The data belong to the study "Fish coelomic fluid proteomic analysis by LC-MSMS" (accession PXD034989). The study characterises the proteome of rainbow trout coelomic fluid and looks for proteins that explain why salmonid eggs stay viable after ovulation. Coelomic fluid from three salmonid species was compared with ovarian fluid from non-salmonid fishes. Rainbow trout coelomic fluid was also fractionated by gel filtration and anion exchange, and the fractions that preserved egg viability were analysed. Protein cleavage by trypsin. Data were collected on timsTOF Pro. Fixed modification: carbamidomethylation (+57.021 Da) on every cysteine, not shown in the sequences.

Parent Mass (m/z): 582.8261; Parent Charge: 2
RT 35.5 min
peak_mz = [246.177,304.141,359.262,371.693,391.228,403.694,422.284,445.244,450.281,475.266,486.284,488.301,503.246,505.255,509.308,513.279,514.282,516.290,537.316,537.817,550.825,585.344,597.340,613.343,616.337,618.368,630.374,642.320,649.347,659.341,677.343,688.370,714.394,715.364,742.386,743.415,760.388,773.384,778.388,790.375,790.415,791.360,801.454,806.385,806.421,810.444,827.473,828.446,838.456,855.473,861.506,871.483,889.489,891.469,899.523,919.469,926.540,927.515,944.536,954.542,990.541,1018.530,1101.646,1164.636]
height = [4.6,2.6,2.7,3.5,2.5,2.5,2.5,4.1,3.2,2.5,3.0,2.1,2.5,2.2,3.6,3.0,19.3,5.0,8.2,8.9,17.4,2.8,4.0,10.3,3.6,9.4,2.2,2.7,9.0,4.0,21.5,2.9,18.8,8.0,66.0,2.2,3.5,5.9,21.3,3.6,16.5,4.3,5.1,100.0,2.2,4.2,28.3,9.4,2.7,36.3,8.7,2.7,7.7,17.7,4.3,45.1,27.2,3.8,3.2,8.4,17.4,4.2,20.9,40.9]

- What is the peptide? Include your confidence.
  {"M[+15.9949]RPLYELVK": 0.99}

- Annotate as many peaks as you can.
    806.385 b6
  742.386 b6-CH4SO
  919.469 b7
  1164.636 p
  855.473 b7-CH4SO
  677.343 b5
  778.388 a6
  514.282 b4
  891.469 a7
  550.825 p-CH4SO(2+)
  990.541 a8
  613.343 b5-CH4SO
  649.347 a5
  861.506 y7
  954.542 b8-CH4SO
  246.177 y2
  1018.530 b8
  659.341 b5-H2O
  509.308 y8(2+)
  450.281 b4-CH4SO
  486.284 a4
  359.262 y3
  304.141 b2
  403.694 b6(2+)
  503.246 int(PLYE)
  488.301 y4

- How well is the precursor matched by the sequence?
  theoretical_mz=582.8259; error=+0.3 ppm.

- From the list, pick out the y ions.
  y2, y3, y4, y7 and y8.

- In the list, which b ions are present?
  b2, b4, b5, b6, b7 and b8.